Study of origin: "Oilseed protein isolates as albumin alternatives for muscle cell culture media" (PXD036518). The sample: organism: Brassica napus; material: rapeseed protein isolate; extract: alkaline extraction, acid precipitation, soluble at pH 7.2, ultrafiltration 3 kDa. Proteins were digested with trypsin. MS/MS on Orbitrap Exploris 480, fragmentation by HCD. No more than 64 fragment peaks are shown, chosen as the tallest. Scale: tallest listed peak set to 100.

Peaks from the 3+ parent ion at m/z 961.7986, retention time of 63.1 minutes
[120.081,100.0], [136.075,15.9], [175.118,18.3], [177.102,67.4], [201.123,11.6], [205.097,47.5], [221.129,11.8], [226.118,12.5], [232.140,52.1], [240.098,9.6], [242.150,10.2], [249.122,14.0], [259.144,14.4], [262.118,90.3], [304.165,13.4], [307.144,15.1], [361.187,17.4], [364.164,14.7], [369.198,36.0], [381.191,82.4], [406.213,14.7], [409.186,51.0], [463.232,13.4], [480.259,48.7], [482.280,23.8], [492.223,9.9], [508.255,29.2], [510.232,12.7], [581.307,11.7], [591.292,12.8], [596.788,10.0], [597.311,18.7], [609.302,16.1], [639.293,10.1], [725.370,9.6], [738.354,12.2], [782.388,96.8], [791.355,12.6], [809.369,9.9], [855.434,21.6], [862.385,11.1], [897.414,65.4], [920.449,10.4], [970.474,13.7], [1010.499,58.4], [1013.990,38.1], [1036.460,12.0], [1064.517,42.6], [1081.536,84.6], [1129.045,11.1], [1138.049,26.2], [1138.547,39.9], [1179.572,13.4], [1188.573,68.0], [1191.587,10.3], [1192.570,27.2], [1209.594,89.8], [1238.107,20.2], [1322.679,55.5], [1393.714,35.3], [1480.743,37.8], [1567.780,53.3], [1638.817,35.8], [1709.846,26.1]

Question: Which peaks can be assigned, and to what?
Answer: 120.081 imm(F); 782.388 y7; 262.118 b3; 1209.594 y11; 1081.536 y10; 381.191 a4; 1188.573 y23 2+; 177.102 a2; 897.414 y8; 1010.499 y9; 1322.679 y12; 1567.780 y15; 232.140 y2; 409.186 b4; 480.259 a5; 205.097 b2; 1064.517 y21 2+; 1138.547 y22 2+ isotope; 1013.990 y20 2+; 1480.743 y14; 369.198 y3; 1638.817 y16; 1393.714 y13; 508.255 b5; 1192.570 y11-NH3; 1138.049 y22 2+; 1709.846 y17; 482.280 y4; 855.434 y17 2+; 1238.107 y24 2+; 597.311 y5; 175.118 y1; 609.302 b6; 249.122 internal TF; 970.474 y19 2+; 304.165 internal GFV; 1179.572 y23-H2O 2+; 591.292 b6-H2O; 738.354 b7-H2O; 221.129 internal TF-CO; 581.307 a6; 201.123 internal VT; 1129.045 y22-H2O 2+; 1191.587 y11-H2O; 242.150 internal IQ; 596.788 y11-NH3 2+; 725.370 y6

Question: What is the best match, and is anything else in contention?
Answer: GFGFVTFTSTEAASSAIQALDGQDLHGR
Confidence: firm, 99%

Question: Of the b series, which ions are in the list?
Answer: b2, b3, b4, b5 and b6.

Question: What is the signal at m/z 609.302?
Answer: m/z 609.302 is b6: the first 6 residues (GFGFVT), charge 1+.

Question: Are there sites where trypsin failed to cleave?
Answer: Count: 0.